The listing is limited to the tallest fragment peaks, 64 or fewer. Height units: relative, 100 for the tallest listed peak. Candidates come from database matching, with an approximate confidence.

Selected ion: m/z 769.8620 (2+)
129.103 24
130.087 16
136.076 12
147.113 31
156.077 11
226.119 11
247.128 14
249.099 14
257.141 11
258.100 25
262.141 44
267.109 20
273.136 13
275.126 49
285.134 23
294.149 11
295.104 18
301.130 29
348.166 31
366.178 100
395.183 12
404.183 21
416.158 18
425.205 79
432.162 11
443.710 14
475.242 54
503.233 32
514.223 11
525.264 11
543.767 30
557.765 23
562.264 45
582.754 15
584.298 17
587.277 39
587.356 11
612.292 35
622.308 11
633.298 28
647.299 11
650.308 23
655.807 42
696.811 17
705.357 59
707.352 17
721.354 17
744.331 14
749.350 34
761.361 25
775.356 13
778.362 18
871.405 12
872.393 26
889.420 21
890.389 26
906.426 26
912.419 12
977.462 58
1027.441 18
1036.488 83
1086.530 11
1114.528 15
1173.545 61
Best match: VEHHFQQAHYDK
Estimated probability: 99%
Alternatives: none
Mods: none; Molecular formula: C69H95N21O20; Calculated mass: 1537.7062 Da; Mass error: +2.1 ppm; Matched intensity: 72%; Backbone bonds with an ion: 10 of 11; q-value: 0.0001; From protein: Acetyl-CoA carboxylase 2 (ACACB, O00763); Location: 1140-1151; Taxon: Homo sapiens; Measured neutral mass: 1537.709 Da
Assigned peaks:
129.103 24 y_1-H2O
130.087 16 y_1-NH3
136.076 12 immonium Y
147.113 31 y_1
156.077 11 none
226.119 11 none
247.128 14 none
249.099 14 int EH-H2O
257.141 11 int HF-CO
258.100 25 none
262.141 44 y_2
267.109 20 int EH
273.136 13 int HY-CO
275.126 49 int HH
285.134 23 int HF
294.149 11 none
295.104 18 none
301.130 29 int HY
348.166 31 b_3-H2O
366.178 100 b_3
395.183 12 none
404.183 21 none
416.158 18 int HYD
425.205 79 y_3
432.162 11 none
443.710 14 none
475.242 54 a_4
503.233 32 b_4
514.223 11 none
525.264 11 none
543.767 30 none
557.765 23 b_9++
562.264 45 y_4
582.754 15 none
584.298 17 none
587.277 39 y_9++
587.356 11 none
612.292 35 none
622.308 11 a_5
633.298 28 y_5
647.299 11 y_10-NH3++
650.308 23 b_5
655.807 42 y_10++
696.811 17 b_11++
705.357 59 none
707.352 17 none
721.354 17 none
744.331 14 y_6-NH3
749.350 34 none
761.361 25 y_6
775.356 13 none
778.362 18 b_6
871.405 12 y_7-H2O
872.393 26 y_7-NH3
889.420 21 y_7
890.389 26 none
906.426 26 b_7
912.419 12 none
977.462 58 b_8
1027.441 18 none
1036.488 83 y_8
1086.530 11 a_9
1114.528 15 b_9
1173.545 61 y_9

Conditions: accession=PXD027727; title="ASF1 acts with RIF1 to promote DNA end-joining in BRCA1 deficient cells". Species sampled: Homo sapiens. Sample conditions: strain: HEK293T; material: cells; genotype: SFB tag knock-in at endogenous RIF1 N-terminus; treatment: bait: SFB-RIF1; extract: soluble fraction, tandem affinity purification. The digestion used trypsin. The peptide ions were fragmented by HCD; the mass spectrometer was Q Exactive HF.